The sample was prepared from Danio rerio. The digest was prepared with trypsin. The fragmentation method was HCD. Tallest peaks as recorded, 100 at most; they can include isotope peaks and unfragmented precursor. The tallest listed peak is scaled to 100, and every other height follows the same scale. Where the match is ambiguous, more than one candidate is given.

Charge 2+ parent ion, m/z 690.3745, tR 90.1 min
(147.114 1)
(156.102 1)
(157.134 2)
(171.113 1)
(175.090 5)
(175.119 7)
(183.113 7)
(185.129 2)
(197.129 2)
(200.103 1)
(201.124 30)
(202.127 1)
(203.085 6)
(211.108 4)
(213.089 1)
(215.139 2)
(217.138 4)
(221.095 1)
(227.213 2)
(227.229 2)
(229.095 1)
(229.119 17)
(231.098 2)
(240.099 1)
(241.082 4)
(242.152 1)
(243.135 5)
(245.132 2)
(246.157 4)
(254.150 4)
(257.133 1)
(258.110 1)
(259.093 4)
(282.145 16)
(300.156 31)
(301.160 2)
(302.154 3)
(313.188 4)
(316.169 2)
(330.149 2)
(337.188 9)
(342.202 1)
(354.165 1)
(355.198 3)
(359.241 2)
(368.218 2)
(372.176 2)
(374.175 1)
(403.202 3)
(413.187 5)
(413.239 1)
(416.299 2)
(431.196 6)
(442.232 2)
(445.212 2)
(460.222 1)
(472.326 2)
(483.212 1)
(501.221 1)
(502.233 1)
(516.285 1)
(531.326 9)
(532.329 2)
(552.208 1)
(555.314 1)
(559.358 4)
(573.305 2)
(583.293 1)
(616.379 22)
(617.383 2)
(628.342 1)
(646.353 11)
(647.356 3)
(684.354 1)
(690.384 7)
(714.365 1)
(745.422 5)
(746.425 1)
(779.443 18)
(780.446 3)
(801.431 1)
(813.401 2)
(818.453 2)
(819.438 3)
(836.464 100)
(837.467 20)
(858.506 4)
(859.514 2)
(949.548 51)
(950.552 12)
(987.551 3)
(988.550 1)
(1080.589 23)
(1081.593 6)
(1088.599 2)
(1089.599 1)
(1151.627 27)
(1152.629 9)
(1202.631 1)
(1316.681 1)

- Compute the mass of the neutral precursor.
  Multiplying (m/z − 1.00728) by 2 gives a neutral mass of 1378.734 Da.

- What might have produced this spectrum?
  EVAMLGYGSLIAR, 0.99

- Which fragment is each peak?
  y1	175.12
y2	246.16
y3	359.24
y4	472.33
y5	559.36
y6	616.38
y7	779.44
y8	836.46
y9	949.55
y10	1080.59
y11	1151.63
b2	229.12
b3	300.16
b4	431.20
y8-18	818.45
y8-17	819.44
b2-18	211.11
b3-18	282.15
b4-18	413.19
b6-18	583.29
a2	201.12
a4	403.20
int. IA-28	157.13
int. VA	171.11
int. AM-28	175.09
int. IA	185.13
int. AM	203.09
int. ML-28	217.14
int. ML	245.13
int. VAM	302.15
int. AML	316.17
a2 isotope	202.13
b3 isotope	301.16
y6 isotope	617.38
y7 isotope	780.45
y8 isotope	837.47
y9 isotope	950.55
y10 isotope	1081.59
y11 isotope	1152.63

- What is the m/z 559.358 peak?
  The signal at m/z 559.358 corresponds to y5, namely the last 5 residues (SLIAR), charge 1+.

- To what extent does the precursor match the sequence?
  m/z calculated: 690.3712. Resulting error: +4.8 ppm.

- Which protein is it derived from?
  Vitellogenin 4 precursor (vtg4, A0A8M1NAN4), residues 433 to 445.

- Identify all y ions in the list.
  y1, y2, y3, y4, y5, y6, y7, y8, y9, y10 and y11.